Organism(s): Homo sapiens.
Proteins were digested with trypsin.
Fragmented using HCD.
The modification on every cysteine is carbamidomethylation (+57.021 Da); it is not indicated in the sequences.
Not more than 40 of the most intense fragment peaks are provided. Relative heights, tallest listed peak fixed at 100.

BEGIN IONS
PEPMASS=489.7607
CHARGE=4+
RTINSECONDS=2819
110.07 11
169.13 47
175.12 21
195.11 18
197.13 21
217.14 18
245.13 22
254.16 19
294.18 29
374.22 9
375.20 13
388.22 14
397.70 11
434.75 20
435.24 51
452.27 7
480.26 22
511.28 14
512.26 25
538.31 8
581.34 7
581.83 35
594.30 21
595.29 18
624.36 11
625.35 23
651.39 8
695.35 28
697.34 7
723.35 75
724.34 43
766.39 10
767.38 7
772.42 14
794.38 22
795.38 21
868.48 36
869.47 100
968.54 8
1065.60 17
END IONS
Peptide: RPPENEAPPVPFLHAQ(+0.98)R - confident
Modifications: deamidation on Q16
Formula: C88H134N26O25
Precursor mass error: +6.3 ppm
Backbone bonds with an ion: 13 of 16
Protein match: GPI-anchor transamidase component PIGT (PIGT, Q969N2)
Organism: Homo sapiens
Observed mass: 1955.014 Da
Annotated peaks: 110.07 (imm H), 169.13 (int PV-28), 175.12 (y1), 195.11 (int PP), 197.13 (int PV), 217.14 (int PF-28), 245.13 (int PF), 254.16 (b2), 294.18 (int PPV), 375.20 (y3), 388.22 (y10^3), 397.70 (b7^2), 435.24 (y7^2), 452.27 (a4), 480.26 (b4), 512.26 (y4), 538.31 (int PPVPF), 581.83 (y10^2), 594.30 (b5), 625.35 (y5), 651.39 (int PPVPFL), 695.35 (a6), 723.35 (b6), 766.39 (a7), 772.42 (y6), 794.38 (b7), 869.47 (y7), 968.54 (y8), 1065.60 (y9)